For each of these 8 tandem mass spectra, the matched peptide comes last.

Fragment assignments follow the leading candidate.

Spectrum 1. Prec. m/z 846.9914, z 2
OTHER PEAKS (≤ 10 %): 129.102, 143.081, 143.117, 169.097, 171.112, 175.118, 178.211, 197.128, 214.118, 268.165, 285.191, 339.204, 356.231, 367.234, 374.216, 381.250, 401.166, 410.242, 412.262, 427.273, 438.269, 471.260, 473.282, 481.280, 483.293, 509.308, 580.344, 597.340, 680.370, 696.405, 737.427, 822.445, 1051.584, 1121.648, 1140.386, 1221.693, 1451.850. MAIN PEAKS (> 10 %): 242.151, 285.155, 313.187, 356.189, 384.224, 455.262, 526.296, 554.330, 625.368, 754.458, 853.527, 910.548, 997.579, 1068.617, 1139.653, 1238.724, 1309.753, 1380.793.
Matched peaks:
143.08 b2
143.12 internal AV-28
169.10 internal PA
171.11 internal AV
175.12 y1
197.13 internal VP
214.12 internal AAA
242.15 b3
268.17 internal VPA
285.19 a4
313.19 b4
356.23 a5
374.22 y3
381.25 internal VPAL
384.22 b5
455.26 b6
473.28 y4
509.31 internal PALVQ
526.30 y11-17^2+
554.33 b7
580.34 internal PALVQA
625.37 b8
696.41 b9
737.43 y7-17
754.46 y7
822.45 b11-18
853.53 y8
910.55 y9
997.58 y10
1051.58 y11-17
1068.62 y11
1121.65 y12-18
1139.65 y12
1221.69 y13-17
1238.72 y13
1309.75 y14
1380.79 y15
Proposed peptide: AAVAAAVAASGVPALVQAR
Probability: 0.99
Lower-ranked matches: none

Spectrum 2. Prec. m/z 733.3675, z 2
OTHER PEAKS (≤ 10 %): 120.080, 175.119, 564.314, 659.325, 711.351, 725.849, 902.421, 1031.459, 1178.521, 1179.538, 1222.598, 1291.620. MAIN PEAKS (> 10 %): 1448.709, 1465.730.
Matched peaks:
120.08 Imm-F
175.12 y1
564.31 y4
902.42 b8
1031.46 b9
1178.52 b10
1222.60 y10
1291.62 b11
1465.73 precursor
Proposed peptide: RSETALEDEFIR
Probability: 0.90
Lower-ranked matches: none

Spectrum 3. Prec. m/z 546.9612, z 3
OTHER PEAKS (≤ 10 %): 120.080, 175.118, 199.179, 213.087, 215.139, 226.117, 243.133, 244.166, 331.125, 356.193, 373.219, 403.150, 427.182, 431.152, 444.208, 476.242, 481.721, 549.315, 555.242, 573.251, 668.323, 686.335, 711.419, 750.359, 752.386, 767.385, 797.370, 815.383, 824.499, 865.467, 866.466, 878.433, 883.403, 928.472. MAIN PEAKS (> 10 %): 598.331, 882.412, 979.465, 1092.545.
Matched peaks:
175.12 y1
215.14 a2
243.13 b2
331.13 internal SDQ
356.19 y3-17
373.22 y3
427.18 b4-18
444.21 internal LSDQ
555.24 b5-18
573.25 b5
598.33 y5
668.32 b6-18
686.34 b6
711.42 y6
797.37 b7-18
815.38 b7
824.50 y7
928.47 b8
Proposed peptide: ELSDQLEIIPQPTR
Probability: 0.99
Lower-ranked matches: none

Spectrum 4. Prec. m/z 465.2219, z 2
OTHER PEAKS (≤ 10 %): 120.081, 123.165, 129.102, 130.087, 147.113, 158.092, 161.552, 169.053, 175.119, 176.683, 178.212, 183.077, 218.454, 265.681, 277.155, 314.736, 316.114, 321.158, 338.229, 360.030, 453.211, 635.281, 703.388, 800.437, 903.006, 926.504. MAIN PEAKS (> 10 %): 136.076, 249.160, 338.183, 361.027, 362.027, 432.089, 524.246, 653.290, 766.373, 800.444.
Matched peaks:
136.08 Imm-Y
158.09 y1-17
175.12 y1
249.16 a2
277.16 b2
316.11 internal EAD
321.16 y2-17
338.18 y2
453.21 y3
524.25 y4
635.28 y5-18
653.29 y5
766.37 y6
Proposed peptide: YIEADYR
Probability: 0.99
Lower-ranked matches: none

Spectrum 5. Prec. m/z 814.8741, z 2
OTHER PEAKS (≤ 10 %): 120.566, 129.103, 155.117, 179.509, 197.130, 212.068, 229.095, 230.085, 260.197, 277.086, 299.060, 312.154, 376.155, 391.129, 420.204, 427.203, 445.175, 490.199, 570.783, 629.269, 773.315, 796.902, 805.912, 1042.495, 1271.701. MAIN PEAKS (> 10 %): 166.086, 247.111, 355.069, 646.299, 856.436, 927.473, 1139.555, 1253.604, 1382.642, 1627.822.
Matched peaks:
247.11 b2
277.09 internal M[+15.9949]E
312.15 b3-64
376.16 b3
391.13 internal M[+15.9949]EN
420.20 y3
490.20 b4
629.27 y5-17
646.30 y5
773.32 b7
856.44 y7
927.47 y8
1042.50 y9
1139.56 y10
1253.60 y11
1382.64 y12
Proposed peptide: VM[+15.9949]ENPDAPIPENMR
Probability: 0.99
Lower-ranked matches: none

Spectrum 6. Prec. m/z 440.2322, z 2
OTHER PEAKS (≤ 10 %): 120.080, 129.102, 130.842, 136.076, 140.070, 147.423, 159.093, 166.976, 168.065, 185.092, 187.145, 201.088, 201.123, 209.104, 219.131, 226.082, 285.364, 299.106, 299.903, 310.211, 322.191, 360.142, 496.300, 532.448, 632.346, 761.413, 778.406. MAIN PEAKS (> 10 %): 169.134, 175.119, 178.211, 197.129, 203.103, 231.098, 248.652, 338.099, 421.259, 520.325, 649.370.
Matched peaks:
120.08 Imm-F
175.12 y1
203.10 a2
231.10 b2
322.19 y2
360.14 b3
421.26 y3
520.33 y4
632.35 y5-17
649.37 y5
778.41 y6
Proposed peptide: TEEVVFR
Probability: 0.99
Lower-ranked matches: none

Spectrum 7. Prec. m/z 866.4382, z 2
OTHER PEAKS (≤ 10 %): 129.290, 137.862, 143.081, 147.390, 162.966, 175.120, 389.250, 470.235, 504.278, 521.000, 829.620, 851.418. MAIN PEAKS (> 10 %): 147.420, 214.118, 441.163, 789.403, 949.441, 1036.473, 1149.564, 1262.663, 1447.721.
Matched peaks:
143.08 b2
175.12 y1
214.12 b3
389.25 y3
470.24 b6
504.28 y4
789.40 y7
949.44 y8
1036.47 y9
1149.56 y10
1447.72 y13
Proposed peptide: AAAAGQLLSC[+57.0215]GIDDTLR
Probability: 0.99
Lower-ranked matches: none

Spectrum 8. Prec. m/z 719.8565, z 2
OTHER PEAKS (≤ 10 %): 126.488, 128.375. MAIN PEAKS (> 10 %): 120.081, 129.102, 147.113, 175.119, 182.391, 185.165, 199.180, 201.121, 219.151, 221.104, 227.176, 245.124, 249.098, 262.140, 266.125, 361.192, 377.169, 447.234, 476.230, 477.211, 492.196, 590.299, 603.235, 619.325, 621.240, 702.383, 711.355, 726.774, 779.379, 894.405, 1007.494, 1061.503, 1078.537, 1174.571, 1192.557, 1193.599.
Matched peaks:
120.08 Imm-F
175.12 y1
219.15 a2
361.19 b3
711.36 precursor-17^2+
779.38 y6
894.41 y7
1007.49 y8
1061.50 y9-17
1078.54 y9
1174.57 y10-18
1192.56 y10
Proposed peptide: VFNAIDNNNYVR
Probability: 0.99
Lower-ranked matches: none

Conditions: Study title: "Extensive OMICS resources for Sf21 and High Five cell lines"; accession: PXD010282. The study's record names Spodoptera frugiperda and Trichoplusia ni. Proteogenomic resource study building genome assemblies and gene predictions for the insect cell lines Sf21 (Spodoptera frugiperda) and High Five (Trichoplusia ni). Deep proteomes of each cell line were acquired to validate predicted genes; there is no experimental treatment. The proteins underwent trypsin digestion. Where isotope peaks gave a fragment's charge, it was converted to its singly charged m/z.